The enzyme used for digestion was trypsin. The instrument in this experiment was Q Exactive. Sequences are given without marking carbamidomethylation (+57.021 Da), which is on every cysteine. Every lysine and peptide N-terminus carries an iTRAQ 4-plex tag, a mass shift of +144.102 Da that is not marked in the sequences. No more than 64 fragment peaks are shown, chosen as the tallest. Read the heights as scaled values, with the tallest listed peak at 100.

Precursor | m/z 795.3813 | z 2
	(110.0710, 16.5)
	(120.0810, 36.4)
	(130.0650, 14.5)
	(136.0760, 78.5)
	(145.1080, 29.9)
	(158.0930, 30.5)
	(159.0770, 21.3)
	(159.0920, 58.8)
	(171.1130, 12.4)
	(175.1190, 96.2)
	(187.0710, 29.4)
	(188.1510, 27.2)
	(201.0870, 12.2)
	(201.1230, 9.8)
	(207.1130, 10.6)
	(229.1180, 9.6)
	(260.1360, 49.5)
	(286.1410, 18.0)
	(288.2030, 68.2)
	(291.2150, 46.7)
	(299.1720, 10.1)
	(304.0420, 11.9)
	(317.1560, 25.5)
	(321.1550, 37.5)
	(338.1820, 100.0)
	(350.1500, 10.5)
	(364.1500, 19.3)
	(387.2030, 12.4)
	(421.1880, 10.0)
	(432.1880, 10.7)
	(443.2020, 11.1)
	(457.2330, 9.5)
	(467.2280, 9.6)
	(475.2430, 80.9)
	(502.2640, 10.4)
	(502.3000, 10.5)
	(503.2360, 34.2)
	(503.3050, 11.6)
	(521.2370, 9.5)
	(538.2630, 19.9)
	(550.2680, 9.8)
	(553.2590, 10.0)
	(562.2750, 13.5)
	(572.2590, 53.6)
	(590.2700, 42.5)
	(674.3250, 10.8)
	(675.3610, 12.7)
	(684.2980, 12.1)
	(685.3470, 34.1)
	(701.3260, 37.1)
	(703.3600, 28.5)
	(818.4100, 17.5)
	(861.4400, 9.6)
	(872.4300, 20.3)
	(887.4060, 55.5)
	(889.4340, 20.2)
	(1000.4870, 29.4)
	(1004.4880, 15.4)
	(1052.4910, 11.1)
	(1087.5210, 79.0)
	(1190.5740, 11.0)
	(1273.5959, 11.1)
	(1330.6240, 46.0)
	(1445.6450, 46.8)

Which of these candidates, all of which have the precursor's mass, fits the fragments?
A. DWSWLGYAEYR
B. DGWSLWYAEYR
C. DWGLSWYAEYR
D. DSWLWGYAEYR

(B)
Totals of matched b and y ions: 9 for A, 17 for B, 13 for C and 9 for D.

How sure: 99%
Assigned peaks:
m/z 338.18: y2
m/z 175.12: y1
m/z 475.24: a3
m/z 1087.52: y8
m/z 136.08: immonium Y
m/z 159.09: immonium W
m/z 887.41: y6
m/z 572.26: b4-H2O
m/z 260.14: b1
m/z 1330.62: y10
m/z 590.27: b4
m/z 321.16: y2-NH3
m/z 701.33: y5
m/z 503.24: b3
m/z 685.35: b5-H2O
m/z 158.09: y1-NH3
m/z 145.11: cleaved tag
m/z 1000.49: y7
m/z 703.36: b5
m/z 317.16: b2
m/z 889.43: b6
m/z 538.26: y4
m/z 364.15: internal YAE
m/z 562.28: a4
m/z 675.36: a5
m/z 387.20: internal WSL
m/z 201.09: internal AE
m/z 684.30: y5-NH3
m/z 1052.49: b7
m/z 1273.60: y9
m/z 350.15: internal WY
m/z 421.19: internal WYA
m/z 550.27: internal SLWY
m/z 201.12: internal SL
m/z 467.23: y3
m/z 861.44: a6
m/z 521.24: y4-NH3